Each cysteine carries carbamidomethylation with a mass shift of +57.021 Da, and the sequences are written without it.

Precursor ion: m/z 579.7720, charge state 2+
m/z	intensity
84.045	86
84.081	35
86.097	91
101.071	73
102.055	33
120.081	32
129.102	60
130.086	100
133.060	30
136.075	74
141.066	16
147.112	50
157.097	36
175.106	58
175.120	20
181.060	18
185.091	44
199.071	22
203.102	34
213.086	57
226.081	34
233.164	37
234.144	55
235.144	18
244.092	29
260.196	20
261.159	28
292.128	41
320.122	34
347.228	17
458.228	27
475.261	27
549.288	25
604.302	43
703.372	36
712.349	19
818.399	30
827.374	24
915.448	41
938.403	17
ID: ENPDVESNVR
Reliability: 0.99
Formula: C46H75N15O20; Theoretical neutral mass: 1157.5313 Da; Precursor error: -1.6 ppm; Explained intensity: 26%; Taxon: Danio rerio; Residues the ladder does not order: E1-N2, S7-V9
Marked peaks: Imm-E-18 (84.05) | y5 (604.30) | y8 (915.45) | y6 (703.37) | b2-18 (226.08) | a1 (102.06) | y7 (818.40) | b2 (244.09) | y4 (475.26) | y8^2+ (458.23) | y1 (175.12)

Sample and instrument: The sample was prepared from Danio rerio. For digestion, trypsin was used. These spectra were measured on Q Exactive.